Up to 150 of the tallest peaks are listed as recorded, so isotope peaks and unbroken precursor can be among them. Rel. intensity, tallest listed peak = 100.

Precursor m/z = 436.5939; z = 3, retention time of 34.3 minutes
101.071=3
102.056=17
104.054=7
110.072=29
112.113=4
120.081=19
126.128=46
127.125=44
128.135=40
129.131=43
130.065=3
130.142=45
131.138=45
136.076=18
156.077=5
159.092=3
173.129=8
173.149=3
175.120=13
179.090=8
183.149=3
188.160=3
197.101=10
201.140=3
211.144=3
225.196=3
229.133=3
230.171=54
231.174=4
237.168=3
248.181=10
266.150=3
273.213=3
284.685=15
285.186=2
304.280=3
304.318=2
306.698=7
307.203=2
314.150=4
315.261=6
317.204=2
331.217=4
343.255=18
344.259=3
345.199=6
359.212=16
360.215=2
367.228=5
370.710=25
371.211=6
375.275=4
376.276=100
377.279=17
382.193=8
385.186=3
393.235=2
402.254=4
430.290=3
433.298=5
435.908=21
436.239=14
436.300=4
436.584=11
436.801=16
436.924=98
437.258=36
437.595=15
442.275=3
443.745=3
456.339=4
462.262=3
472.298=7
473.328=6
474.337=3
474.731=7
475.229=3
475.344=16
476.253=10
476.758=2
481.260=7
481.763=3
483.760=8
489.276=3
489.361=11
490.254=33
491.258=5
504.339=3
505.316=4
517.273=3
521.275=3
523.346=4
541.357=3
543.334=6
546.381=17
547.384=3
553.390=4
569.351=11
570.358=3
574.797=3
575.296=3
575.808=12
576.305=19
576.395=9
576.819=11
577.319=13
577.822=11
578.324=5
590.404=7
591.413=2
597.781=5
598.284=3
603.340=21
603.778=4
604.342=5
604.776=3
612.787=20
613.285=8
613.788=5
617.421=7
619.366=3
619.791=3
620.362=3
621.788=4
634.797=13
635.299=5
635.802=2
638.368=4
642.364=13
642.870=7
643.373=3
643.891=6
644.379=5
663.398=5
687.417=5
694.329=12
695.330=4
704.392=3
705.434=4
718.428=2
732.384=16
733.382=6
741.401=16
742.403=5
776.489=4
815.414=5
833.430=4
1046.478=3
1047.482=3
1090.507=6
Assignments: 376.276 y1; 230.171 cleaved tag; 126.128 tag reporter; 131.138 tag reporter; 130.142 tag reporter; 127.125 tag reporter; 129.131 tag reporter; 128.135 tag reporter; 490.254 b2; 603.340 b3; 377.279 y1 13C; 102.056 imm E; 359.212 b1; 475.344 y2; 732.384 b4; 576.395 y3; 104.054 imm M; 733.382 b4 13C; 604.342 b3 13C; 815.414 b5-H2O; 491.258 b2 13C; 687.417 y4-H2O; 331.217 a1; 705.434 y4; 833.430 b5; 231.174 cleaved tag 13C; 462.262 a2; 360.215 b1 13C
Interpretation: (+229.16)-EMLETVK(+229.16) (confident, 98%)
Modifications: a TMT 6/10/11-plex tag on the N-terminus and a TMT 6/10/11-plex tag on K7
Error: +2.0 ppm
Bond coverage: 6 of 6
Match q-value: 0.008
Precursor neutral mass: 1306.760 Da

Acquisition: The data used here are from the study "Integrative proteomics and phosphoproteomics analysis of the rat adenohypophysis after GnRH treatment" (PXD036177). Organism: Rattus norvegicus. Conditions of this sample: material: adenohypophysis; multiplexed conditions: negative control and GnRH (gonadorelin) treated. The enzyme used for digestion was trypsin. How were the spectra acquired? On Q Exactive HF, using HCD.